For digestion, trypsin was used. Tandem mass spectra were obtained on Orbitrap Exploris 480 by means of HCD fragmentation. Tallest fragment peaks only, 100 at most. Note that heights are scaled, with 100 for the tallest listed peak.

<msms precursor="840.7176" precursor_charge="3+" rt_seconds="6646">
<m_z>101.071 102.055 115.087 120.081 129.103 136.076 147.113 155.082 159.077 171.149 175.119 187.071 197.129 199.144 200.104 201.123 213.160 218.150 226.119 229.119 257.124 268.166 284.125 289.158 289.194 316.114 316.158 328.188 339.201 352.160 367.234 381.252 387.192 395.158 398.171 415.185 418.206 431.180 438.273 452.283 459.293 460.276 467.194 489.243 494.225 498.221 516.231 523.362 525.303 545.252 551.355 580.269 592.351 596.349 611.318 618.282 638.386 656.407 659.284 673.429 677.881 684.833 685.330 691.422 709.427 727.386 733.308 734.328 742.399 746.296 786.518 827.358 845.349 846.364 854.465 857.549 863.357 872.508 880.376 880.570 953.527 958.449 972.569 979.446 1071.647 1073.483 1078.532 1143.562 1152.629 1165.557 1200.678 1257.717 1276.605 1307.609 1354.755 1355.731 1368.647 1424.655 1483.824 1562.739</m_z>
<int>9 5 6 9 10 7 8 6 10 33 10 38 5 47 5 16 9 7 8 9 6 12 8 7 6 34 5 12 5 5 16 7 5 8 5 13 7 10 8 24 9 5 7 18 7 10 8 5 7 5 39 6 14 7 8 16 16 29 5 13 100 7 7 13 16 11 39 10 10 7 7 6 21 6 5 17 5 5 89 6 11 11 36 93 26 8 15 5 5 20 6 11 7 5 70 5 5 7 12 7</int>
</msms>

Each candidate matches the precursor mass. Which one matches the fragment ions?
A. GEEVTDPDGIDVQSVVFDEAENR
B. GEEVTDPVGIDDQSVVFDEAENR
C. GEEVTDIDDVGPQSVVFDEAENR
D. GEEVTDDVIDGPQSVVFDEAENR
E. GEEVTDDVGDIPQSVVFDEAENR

GEEVTDDVIDGPQSVVFDEAENR (D).

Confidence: 99%
Identified fragments: 175.12 is y1; 289.16 is y2; 418.21 is y3; 489.24 is y4; 618.28 is y5; 733.31 is y6; 880.38 is y7; 979.45 is y8; 1078.53 is y9; 1165.56 is y10; 1562.74 is y14; 187.07 is b2; 316.11 is b3; 415.19 is b4; 516.23 is b5; 746.30 is b7; 845.35 is b8; 958.45 is b9; 1073.48 is b10; 863.36 is y7-17; 1276.61 is y11-17; 498.22 is b5-18; 827.36 is b8-18; 159.08 is a2; 387.19 is a4; 398.17 is DGPQ internal; 431.18 is VTDD internal; 101.07 is imm Q; 102.06 is imm E; 120.08 is imm F
Probable second peptide in the scan: VVEPGEVDALTLGLAAK/2 at m/z 841.48, with 147.11 is y1; 199.14 is b2; 218.15 is y2; 328.19 is b3; 459.29 is y5; 673.43 is y7; 857.55 is y9; 972.57 is y10; 1071.65 is y11; 1200.68 is y12; 1354.76 is y14